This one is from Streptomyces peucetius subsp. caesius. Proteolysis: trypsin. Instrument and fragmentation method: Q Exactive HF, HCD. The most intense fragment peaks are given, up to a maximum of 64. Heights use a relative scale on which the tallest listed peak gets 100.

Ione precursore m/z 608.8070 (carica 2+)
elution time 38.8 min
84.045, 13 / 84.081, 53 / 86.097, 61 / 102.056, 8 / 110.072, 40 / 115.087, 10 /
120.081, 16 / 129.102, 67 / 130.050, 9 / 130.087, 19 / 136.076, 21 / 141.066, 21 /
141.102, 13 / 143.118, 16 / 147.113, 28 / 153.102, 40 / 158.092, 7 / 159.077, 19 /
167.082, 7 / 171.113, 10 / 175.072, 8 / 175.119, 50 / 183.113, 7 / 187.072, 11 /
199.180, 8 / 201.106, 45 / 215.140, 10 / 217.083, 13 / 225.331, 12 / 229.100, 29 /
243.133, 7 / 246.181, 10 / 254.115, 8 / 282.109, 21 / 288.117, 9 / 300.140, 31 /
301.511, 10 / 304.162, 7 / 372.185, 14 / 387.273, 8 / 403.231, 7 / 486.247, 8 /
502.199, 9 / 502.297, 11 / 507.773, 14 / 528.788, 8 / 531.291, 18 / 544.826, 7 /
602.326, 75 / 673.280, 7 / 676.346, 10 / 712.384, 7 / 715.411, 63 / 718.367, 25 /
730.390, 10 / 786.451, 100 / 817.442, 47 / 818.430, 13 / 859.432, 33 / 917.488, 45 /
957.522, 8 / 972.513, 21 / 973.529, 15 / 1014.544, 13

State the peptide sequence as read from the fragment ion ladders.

Since the precursor at m/z 608.8070 has charge 2+, its neutral mass is 1215.599 Da.

y ladder (C-terminus first), start = water + proton (19.018):
y1 175.119: +156.101 = R
y2 304.162: +129.043 = E
y3 403.231: +99.069 = V
y4 531.291: +128.060 = Q
y5 602.326: +71.035 = A
y6 715.411: +113.085 = L/I
y7 786.451: +71.040 = A
y8 917.488: +131.037 = M
y9 1014.544: +97.056 = P
What remains between the final y ion and the whole peptide (MH+)? 202.06 = tentatively A + M, or D + S, order unknown

These steps get as far as [gap 202.06]PMALAQVER, leaving the gaps open. I and L are not distinguished.

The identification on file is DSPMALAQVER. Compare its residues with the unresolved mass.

Gap 202.06 -> DS (202.059)
The peptide's calculated mass is 1215.592 Da.

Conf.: near certain, 99%
Ions assigned: 84.045 [E-H2O immonium]; 86.097 [L/I immonium]; 102.056 [E immonium]; 158.092 [y1-NH3]; 175.072 [a2]; 175.119 [y1]; 282.109 [b3-H2O]; 300.140 [int. PMA]; 304.162 [y2]; 403.231 [y3]; 502.199 [b5]; 507.773 [y9++]; 531.291 [y4]; 602.326 [y5]; 715.411 [y6]; 786.451 [y7]; 917.488 [y8]; 1014.544 [y9]